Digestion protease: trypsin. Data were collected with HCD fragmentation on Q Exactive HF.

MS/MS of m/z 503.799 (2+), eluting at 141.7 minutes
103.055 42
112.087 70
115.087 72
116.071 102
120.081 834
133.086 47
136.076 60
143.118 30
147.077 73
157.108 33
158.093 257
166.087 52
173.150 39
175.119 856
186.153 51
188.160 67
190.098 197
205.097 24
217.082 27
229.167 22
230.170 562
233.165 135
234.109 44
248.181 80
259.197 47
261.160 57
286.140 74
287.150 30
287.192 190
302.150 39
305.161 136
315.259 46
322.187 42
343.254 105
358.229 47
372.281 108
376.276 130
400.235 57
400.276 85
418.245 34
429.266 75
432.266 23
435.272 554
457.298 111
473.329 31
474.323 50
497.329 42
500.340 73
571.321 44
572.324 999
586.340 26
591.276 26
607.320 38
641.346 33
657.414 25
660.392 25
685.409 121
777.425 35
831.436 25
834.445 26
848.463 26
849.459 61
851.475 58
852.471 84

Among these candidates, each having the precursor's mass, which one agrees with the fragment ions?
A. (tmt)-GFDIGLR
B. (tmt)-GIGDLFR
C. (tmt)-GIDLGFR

The answer is B. Series b and y, matched ions: 2 for A, 9 for B and 6 for C.

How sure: high
Labelled peaks: y(1) (175.119) | y(2) (322.187) | y(3) (435.272) | y(5) (607.320) | b(1) (287.192) | b(2) (400.276) | b(3) (457.298) | b(4) (572.324) | b(5) (685.409) | y(1)-H2O (157.108) | y(1)-NH3 (158.093) | y(2)-NH3 (305.161) | y(3)-NH3 (418.245) | a(1) (259.197) | a(2) (372.281) | a(5) (657.414) | int. LF-CO (233.165) | int. LF (261.160) | int. IGD (286.140) | imm. R-NH3 (112.087) | imm. F (120.081) | tag ion (230.170)